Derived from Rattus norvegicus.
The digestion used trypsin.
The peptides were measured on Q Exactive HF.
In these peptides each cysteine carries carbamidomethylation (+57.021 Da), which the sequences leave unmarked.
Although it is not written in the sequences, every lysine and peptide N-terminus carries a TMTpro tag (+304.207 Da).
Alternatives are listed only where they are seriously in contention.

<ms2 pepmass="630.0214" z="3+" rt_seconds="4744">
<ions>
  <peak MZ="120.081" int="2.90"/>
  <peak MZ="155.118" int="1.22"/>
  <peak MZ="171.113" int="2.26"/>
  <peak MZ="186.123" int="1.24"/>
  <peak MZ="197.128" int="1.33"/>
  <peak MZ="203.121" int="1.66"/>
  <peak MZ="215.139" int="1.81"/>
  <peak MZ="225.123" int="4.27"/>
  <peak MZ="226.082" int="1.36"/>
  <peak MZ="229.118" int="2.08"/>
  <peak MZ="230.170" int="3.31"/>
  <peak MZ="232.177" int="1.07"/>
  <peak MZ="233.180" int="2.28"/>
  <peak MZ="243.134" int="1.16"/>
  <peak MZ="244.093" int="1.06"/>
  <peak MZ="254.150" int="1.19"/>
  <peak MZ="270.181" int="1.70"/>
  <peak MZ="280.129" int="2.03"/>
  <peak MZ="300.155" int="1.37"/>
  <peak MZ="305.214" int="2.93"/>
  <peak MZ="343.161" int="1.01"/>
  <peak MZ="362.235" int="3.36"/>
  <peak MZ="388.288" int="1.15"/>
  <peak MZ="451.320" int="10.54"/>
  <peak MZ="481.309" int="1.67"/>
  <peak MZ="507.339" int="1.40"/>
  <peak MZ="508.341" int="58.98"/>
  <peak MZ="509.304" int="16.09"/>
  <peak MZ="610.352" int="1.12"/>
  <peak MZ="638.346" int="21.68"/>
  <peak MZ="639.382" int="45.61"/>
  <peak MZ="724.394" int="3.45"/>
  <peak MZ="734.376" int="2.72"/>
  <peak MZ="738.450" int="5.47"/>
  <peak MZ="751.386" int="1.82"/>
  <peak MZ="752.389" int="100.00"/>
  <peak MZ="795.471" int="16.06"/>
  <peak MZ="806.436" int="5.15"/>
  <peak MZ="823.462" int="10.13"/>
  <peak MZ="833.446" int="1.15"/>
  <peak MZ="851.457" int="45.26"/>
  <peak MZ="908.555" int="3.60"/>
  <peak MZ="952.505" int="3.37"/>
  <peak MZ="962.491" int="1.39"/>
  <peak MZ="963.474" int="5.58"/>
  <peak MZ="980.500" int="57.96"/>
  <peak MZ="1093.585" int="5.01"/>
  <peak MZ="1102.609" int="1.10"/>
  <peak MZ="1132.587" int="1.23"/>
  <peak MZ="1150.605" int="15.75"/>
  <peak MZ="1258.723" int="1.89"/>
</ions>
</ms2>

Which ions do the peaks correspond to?
y1 451.320
y2 508.341
y3 639.382
y4 738.450
y5 795.471
y6 908.555
b1 362.235
b2 509.304
b3 638.346
b4 752.389
b5 851.457
b6 980.500
b7 1093.585
b8 1150.605
b4-H2O 734.376
b5-H2O 833.446
b6-H2O 962.491
b6-NH3 963.474
b8-H2O 1132.587
a2 481.309
a3 610.352
a4 724.394
a5 823.462
a6 952.505
internal LG 171.113
internal EL-CO 215.139
internal EL-H2O 225.123
internal EN-H2O 226.082
internal VE 229.118
internal EL 243.134
internal EN 244.093
internal LGV 270.181
internal ELG 300.155
internal ENV 343.161
immonium F 120.081
whole tag 305.214

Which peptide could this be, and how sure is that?
GFENVELGVMGK
Est. probability: 0.99

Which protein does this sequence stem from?
Family with sequence similarity 177, member A1 (Fam177a1, A0ABK0LN17), residues 34 to 45 (not unique: other genes encoding it, 1).

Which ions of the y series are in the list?
y1, y2, y3, y4, y5 and y6.